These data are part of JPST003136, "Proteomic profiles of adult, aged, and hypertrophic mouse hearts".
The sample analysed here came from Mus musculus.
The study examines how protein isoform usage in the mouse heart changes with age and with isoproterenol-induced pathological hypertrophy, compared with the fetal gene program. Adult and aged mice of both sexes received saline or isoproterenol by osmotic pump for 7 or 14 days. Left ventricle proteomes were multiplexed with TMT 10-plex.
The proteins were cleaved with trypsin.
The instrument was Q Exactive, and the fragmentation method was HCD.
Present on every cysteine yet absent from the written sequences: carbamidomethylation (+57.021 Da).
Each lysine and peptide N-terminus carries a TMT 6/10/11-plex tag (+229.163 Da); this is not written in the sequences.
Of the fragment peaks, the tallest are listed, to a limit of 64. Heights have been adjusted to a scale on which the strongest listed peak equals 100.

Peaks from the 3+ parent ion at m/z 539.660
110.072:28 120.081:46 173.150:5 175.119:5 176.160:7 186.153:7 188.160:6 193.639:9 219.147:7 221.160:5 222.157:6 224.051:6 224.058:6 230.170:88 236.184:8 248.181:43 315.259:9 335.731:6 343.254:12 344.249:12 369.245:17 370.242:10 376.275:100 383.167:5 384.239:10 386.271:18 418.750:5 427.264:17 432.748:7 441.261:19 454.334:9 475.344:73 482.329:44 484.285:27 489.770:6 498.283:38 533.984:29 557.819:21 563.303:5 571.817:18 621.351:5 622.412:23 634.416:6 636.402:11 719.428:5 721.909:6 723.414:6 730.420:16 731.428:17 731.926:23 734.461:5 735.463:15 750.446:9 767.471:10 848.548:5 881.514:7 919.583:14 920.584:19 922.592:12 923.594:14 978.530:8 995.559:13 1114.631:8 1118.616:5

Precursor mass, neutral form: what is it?
1615.958 Da, obtained as 3 × (m/z − 1.00728).

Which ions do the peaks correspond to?
376.275: y1 | 230.170: tag ion | 475.344: y2 | 120.081: Imm-F | 482.329: b2-NH3 | 498.283: b7++ | 533.984: precursor-NH3+++ | 622.412: y3 | 441.261: b6++ | 571.817: b8++ | 386.271: b1 | 995.559: b7 | 636.402: b4-NH3 | 767.471: b5 | 384.239: b5++ | 193.639: b1++ | 750.446: b5-NH3 | 978.530: b7-NH3 | 432.748: b6-NH3++ | 881.514: b6 | 489.770: b7-NH3++ | 621.351: b9++ | 563.303: b8-NH3++ | 1118.616: y8 | 719.428: y4-NH3 | 383.167: int. PGNN

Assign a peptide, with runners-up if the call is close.
RIPGNNNFVK
Confidence: very high, 99%